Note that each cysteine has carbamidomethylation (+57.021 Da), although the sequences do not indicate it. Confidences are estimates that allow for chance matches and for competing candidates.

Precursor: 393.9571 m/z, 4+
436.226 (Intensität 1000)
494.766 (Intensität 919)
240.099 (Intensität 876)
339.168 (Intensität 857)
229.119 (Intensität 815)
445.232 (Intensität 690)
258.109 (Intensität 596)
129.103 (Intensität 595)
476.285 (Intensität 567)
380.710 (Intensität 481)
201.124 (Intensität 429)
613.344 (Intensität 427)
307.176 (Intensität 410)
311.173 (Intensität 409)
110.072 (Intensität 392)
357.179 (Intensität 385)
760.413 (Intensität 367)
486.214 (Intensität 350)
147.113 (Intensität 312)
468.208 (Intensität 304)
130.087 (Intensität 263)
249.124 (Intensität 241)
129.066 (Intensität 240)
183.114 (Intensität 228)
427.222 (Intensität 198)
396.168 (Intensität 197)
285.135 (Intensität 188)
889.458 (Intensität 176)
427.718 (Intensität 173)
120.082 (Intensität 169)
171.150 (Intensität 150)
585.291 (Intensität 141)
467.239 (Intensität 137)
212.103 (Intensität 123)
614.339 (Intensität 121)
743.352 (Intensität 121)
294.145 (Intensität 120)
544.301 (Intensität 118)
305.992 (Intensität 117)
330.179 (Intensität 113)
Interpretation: EQVEVVEFHSNKK
Confidence: 0.99
Could also be: none
Modifications: none; Elemental formula: C69H109N19O23; Theoretical neutral mass: 1571.7944 Da; Matched intensity: 83%; Source protein: 40S small subunit processome assembly factor 1 (FSAF1, Q8NDD1); Protein's organism: Homo sapiens; Precursor neutral mass: 1571.799 Da; Residues whose order the peaks leave open: E1-Q2, S10-K12
Explained peaks: {"110.07": "immonium H", "120.08": "immonium F", "129.10": "y1-H2O", "130.09": "y1-NH3", "147.11": "y1", "201.12": "internal VE-CO", "229.12": "internal VE", "240.10": "b2-H2O", "258.11": "b2", "285.14": "internal FH", "307.18": "y5^2+", "330.18": "y8^3+", "339.17": "b3-H2O", "357.18": "b3", "380.71": "y6^2+", "436.23": "y7-H2O^2+", "445.23": "y7^2+", "467.24": "internal HSNK", "468.21": "b4-H2O", "476.29": "y4", "486.21": "internal FHSN", "494.77": "y8^2+", "544.30": "y9^2+", "585.29": "b5", "613.34": "y5", "760.41": "y6", "889.46": "y7"}

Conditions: The sample material stems from Homo sapiens. The digest was prepared with trypsin. The technique used to fragment the peptides was HCD.